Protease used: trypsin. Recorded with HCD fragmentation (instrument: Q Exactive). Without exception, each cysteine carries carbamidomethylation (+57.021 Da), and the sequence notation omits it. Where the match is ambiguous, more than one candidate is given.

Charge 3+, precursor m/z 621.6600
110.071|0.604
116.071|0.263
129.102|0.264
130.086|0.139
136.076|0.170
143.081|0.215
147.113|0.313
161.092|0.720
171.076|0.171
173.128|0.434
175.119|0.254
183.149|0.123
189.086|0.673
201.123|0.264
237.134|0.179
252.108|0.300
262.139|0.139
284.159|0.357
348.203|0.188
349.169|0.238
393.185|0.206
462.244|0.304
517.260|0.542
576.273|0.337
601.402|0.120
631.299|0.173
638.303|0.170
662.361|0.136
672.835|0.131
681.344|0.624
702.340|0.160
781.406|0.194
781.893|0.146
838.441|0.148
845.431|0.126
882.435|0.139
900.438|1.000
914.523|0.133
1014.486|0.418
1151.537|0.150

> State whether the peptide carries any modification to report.
None.

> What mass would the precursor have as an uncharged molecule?
It comes to 1861.958 Da, via (m/z − 1.00728) × 3.

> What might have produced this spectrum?
TSLSLPLHNPTANPASDK - 99%

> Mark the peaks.
y(1) = 147.113 | y(2) = 262.139 | y(3) = 349.169 | y(5) = 517.260 | y(6) = 631.299 | y(7) = 702.340 | y(9) = 900.438 | y(10) = 1014.486 | y(11) = 1151.537 | y(11)++ = 576.273 | y(13)++ = 681.344 | y(15)++ = 781.406 | b(2) = 189.086 | y(1)-H2O = 129.102 | y(1)-NH3 = 130.086 | y(9)-H2O = 882.435 | y(13)-NH3++ = 672.835 | b(2)-H2O = 171.076 | b(3)-H2O = 284.159 | a(2) = 161.092 | internal SL-CO = 173.128 | internal SL = 201.123 | internal HN = 252.108 | internal PLH = 348.203 | internal PLHN = 462.244 | H immonium = 110.071